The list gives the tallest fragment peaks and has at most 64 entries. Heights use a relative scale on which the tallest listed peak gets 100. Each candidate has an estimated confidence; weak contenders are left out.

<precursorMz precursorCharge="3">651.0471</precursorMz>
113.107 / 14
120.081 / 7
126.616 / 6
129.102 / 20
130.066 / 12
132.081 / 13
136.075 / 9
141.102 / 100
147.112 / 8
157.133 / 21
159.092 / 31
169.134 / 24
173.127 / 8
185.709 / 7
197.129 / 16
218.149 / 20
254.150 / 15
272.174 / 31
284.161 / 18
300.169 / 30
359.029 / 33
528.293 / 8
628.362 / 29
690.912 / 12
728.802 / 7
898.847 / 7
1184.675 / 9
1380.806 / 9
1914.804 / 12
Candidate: IWASIPVSIDLKPIAEAK [90%]
Modified residues: none; Chemical formula: C92H151N21O25; Calculated mass: 1950.1190 Da; Matched intensity: 41%; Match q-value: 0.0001; Measured neutral mass: 1950.119 Da; Order not fixed by the main ion series: I1-W2, A3-I5, P6-V7, S8-K12, P13-E16
Identified fragments:
113.107 / 14 "?"
120.081 / 7 "?"
126.616 / 6 "?"
129.102 / 20 "y1-H2O"
130.066 / 12 "?"
132.081 / 13 "?"
136.075 / 9 "?"
141.102 / 100 "?"
147.112 / 8 "y1"
157.133 / 21 "?"
159.092 / 31 "imm W"
169.134 / 24 "?"
173.127 / 8 "?"
185.709 / 7 "?"
197.129 / 16 "?"
218.149 / 20 "y2"
254.150 / 15 "?"
272.174 / 31 "a2"
284.161 / 18 "int. PVS"
300.169 / 30 "b2"
359.029 / 33 "?"
528.293 / 8 "?"
628.362 / 29 "y6"
690.912 / 12 "y13++"
728.802 / 7 "?"
898.847 / 7 "?"
1184.675 / 9 "y11"
1380.806 / 9 "y13"
1914.804 / 12 "?"

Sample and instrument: The biological material was derived from Bacillus subtilis subsp. subtilis str. 168. Conditions of this sample: strain: 168. The digestion used trypsin. Instrument = Q Exactive.